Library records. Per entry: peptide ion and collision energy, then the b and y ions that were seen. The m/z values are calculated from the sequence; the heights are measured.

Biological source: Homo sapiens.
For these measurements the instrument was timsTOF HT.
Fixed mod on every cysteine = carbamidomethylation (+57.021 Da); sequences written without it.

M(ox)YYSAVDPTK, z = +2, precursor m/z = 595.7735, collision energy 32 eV
248.160	13	y2+
311.106	23	b2+
345.213	68	y3+
460.240	40	y4+
474.169	37	b3+
559.309	28	y5+
561.201	7	b4+
630.346	29	y6+
632.238	9	b5+
717.378	100	y7+
731.307	4	b6+
846.334	6	b7+
880.441	75	y8+
1043.504	19	y9+
1044.434	3	b9+

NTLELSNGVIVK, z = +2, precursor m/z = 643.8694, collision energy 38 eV
216.098	22	b2+
246.181	32	y2+
329.182	40	b3+
359.265	76	y3+
458.225	48	b4+
458.334	39	y4+
515.355	26	y5+
629.398	44	y6+
716.430	88	y7+
829.405	24	b8+
829.514	83	y8+
928.473	15	b9+
958.557	100	y9+
1071.641	36	y10+
1172.688	18	y11+

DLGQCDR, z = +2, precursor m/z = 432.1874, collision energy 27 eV
290.146	15	y2+
450.177	11	y3+
578.235	9	y4+
635.257	100	y5+
748.341	12	y6+

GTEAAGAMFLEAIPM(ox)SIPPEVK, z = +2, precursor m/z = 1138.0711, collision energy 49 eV
246.181	1	y2+
288.119	2	b3+
359.156	4	b4+
375.224	3	y3+
430.193	1	b5+
472.277	7	y4+
487.215	3	b6+
558.252	12	b7+
569.329	100	y5+
682.413	7	y6+
689.292	15	b8+
769.445	3	y7+
836.361	13	b9+
916.481	2	y8+
949.445	7	b10+
1013.534	21	y9+
1078.487	11	b11+
1126.618	3	y10+
1149.525	10	b12+
1197.655	6	y11+
1262.609	9	b13+
1326.697	5	y12+
1359.661	1	b14+
1439.781	2	y13+
1506.697	1	b15+
1586.850	2	y14+
1593.729	1	b16+

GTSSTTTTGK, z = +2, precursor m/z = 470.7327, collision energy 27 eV
204.134	33	y2+
305.182	35	y3+
406.230	19	y4+
507.277	100	y5+
608.325	40	y6+
695.357	29	y7+
782.389	37	y8+

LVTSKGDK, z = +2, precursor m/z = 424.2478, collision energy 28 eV
147.113	1	y1+
213.160	1	b2+
262.140	3	y2+
314.207	1	b3+
319.161	16	y3+
447.256	19	y4+
529.334	1	b5+
534.288	28	y5+
586.356	1	b6+
635.336	100	y6+
701.383	3	b7+
734.404	22	y7+

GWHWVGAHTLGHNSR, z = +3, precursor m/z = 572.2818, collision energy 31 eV
342.183	5	y6++
376.194	3	y3+
381.167	41	b3+
392.707	9	y7++
461.236	10	y8++
466.220	7	b8++
496.755	8	y9++
513.253	21	y4+
516.744	9	b9++
525.265	14	y10++
567.246	8	b4+
570.274	100	y5+
573.286	8	b10++
574.800	34	y11++
666.315	11	b5+
667.839	19	y12++
683.358	73	y6+
723.336	3	b6+
727.347	9	b13++
736.369	5	y13++
784.406	73	y7+
794.373	5	b7+
921.465	10	y8+
931.432	2	b8+
992.502	2	y9+
1032.480	6	b9+
1049.524	10	y10+
1145.564	4	b10+
1148.592	3	y11+
1202.585	2	b11+
1334.671	4	y12+

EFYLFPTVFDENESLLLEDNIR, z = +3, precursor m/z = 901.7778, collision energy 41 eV
277.118	82	b2+
402.246	60	y3+
440.182	71	b3+
517.273	64	y4+
553.266	100	b4+
646.315	32	y5+
700.334	62	b5+
759.400	71	y6+
872.484	50	y7+
985.568	57	y8+
1002.500	66	y17++
1072.600	46	y9+
1076.034	98	y18++
1559.755	38	y13+

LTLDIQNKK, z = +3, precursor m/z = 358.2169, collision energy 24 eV
373.214	65	y6++
389.251	89	y3+
429.756	89	y7++
480.280	100	y8++
517.309	55	y4+
630.393	69	y5+
745.420	70	y6+
858.504	30	y7+

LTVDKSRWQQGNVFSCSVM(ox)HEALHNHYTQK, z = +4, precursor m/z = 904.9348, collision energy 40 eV
539.282	26	y4+
557.329	37	b5+
557.804	44	b9++
621.833	57	b10++
644.361	35	b6+
650.344	100	b11++
676.341	36	y5+
707.365	38	b12++
756.900	41	b13++
790.384	44	y6+
830.434	27	b14++
927.443	30	y7+
935.920	33	y15++
979.436	45	y16++
1040.527	38	y8+
1052.970	34	y17++
1102.504	29	y18++
1159.526	47	y19++
1189.062	23	b20++

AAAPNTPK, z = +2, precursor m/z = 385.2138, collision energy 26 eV
244.166	24	y2+
345.213	45	y3+
459.256	21	y4+
526.262	31	b6+
556.309	92	y5+
627.346	100	y6+
698.383	64	y7+

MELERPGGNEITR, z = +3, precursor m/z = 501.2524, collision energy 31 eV
261.090	9	b2+
276.167	5	y2+
374.174	3	b3+
389.251	2	y3+
422.220	14	y8++
500.270	31	y9++
503.217	5	b4+
518.293	3	y4+
564.791	38	y10++
621.333	98	y11++
632.336	3	y5+
659.318	3	b5+
664.319	4	b12++
685.855	100	y12++
689.358	5	y6+
746.379	4	y7+
756.371	3	b6+
813.392	8	b7+
843.432	24	y8+
984.457	4	b9+
1113.499	5	b10+

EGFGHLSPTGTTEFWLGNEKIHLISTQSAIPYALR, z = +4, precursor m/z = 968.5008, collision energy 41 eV
288.203	32	y2+
310.182	63	y5++
528.220	44	b5+
619.356	100	y5+
641.304	36	b6+
728.336	32	b7+
732.440	39	y6+
803.477	42	y7+
825.389	37	b8+
880.918	20	b16++
890.509	31	y8+
966.450	37	b18++
1018.568	25	y9+
1030.971	62	b19++
1056.084	31	y19++
1112.626	44	y20++
1151.561	39	b21++
1276.632	26	b23++
1343.721	31	y23++
1394.245	35	y24++
1461.664	34	b14+